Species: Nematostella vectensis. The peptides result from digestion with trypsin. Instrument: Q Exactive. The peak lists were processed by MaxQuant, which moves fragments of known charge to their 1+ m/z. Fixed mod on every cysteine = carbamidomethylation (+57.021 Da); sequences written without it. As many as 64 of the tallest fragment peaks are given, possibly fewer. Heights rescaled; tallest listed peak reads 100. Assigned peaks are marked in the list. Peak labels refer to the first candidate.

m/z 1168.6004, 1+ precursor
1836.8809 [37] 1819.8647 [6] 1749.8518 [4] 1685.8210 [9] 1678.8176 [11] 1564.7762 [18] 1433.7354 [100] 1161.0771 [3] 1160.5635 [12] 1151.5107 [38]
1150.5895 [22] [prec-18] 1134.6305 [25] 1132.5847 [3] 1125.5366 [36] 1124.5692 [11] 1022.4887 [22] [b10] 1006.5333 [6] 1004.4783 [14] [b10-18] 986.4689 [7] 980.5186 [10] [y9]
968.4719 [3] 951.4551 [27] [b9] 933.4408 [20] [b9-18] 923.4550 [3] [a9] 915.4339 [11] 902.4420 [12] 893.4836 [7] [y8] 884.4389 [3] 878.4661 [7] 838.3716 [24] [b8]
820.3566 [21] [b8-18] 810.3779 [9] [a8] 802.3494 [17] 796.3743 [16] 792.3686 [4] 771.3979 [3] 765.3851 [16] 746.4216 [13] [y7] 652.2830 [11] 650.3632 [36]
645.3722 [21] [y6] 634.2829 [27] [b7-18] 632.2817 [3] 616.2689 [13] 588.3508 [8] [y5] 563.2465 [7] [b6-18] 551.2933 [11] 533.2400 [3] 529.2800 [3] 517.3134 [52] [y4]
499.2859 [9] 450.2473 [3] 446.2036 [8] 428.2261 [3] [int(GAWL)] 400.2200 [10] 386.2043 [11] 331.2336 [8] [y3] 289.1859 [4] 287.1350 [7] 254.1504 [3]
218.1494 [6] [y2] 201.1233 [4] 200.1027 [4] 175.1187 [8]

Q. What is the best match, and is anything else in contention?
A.
1. TSSFTGAWLAK [secure]

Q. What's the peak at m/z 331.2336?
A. m/z: 331.2336 | Ion: y3 | Description: the last 3 residues (LAK), charge 1+